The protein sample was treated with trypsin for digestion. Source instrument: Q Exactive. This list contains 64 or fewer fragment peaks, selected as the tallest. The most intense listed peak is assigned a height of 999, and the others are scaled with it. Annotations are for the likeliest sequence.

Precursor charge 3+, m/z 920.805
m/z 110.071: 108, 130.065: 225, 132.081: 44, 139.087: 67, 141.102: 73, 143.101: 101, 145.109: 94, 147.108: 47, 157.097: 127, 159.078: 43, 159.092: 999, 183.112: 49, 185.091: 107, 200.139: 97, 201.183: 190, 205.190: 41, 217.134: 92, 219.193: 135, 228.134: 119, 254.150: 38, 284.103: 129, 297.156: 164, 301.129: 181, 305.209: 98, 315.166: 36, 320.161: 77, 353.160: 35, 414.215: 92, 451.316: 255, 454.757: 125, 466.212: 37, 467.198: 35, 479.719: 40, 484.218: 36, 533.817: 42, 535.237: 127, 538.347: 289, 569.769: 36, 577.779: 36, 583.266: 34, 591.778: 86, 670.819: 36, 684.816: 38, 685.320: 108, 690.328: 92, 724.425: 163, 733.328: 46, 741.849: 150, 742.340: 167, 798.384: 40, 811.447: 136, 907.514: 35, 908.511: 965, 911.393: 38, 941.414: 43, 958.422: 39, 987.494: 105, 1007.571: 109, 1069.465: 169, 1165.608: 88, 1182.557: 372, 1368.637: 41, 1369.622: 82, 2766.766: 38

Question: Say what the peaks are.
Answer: 159.092: W immonium; 908.511: y5; 1182.557: b11; 538.347: y2; 451.316: y1; 301.129: internal-WN; 1069.465: b10; 297.156: internal-NIS-H2O; 724.425: y3; 741.849: b13^2; 811.447: y4; 535.237: b10^2; 157.097: internal-PS-CO; 454.757: y5^2; 228.134: a3; 1007.571: y6; 110.071: H immonium; 185.091: internal-PS; 305.209: tag ion; 414.215: internal-LWN; 591.778: b11^2; 733.328: b13-NH3^2; 159.078: b2; 941.414: b9; 1368.637: b12; 798.384: b14^2; 684.816: b12^2; 315.166: internal-NIS; 467.198: internal-HSNQ; 583.266: b11-NH3^2

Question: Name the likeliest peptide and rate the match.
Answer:
#1 TGPFAEHSNQLWNISAVPSWSK(+304.21) (0.99)

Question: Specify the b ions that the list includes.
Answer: b2, b9, b10, b11, b12, b13 and b14.